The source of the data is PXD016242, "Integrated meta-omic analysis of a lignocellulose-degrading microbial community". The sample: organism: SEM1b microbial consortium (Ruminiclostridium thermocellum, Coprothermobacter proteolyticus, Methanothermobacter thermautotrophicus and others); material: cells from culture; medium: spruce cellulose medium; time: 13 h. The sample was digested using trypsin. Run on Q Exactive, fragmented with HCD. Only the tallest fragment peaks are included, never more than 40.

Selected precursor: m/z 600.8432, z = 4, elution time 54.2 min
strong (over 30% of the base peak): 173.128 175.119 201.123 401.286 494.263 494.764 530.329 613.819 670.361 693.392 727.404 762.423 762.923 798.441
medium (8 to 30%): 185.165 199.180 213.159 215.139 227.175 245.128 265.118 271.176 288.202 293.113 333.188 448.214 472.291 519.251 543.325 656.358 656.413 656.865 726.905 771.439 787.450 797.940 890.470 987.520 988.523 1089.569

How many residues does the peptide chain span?
Length: 22 residues.

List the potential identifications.
KPFVIGGFEGGHIIAAIYEIIR - very strong, 99%

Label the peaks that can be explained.
175.119 y1 | 185.165 int. VI-CO | 199.180 int. II-CO | 213.159 int. VI | 227.175 int. II | 245.128 int. PF | 265.118 int. YE-CO | 271.176 y2-NH3 | 288.202 y2 | 293.113 int. YE | 401.286 y3 | 472.291 b4 | 530.329 y4 | 613.819 b12^2+ | 670.361 b13^2+ | 693.392 y5 | 726.905 b14^2+ | 727.404 b14^2+ 13C | 762.423 b15^2+ | 762.923 b15^2+ 13C | 797.940 b16^2+ | 798.441 b16^2+ 13C | 1089.569 b11

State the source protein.
Hydrogenase expression/formation protein HypD (Cthe_3014, A3DJT1, Acetivibrio thermocellus), residues 203 to 224.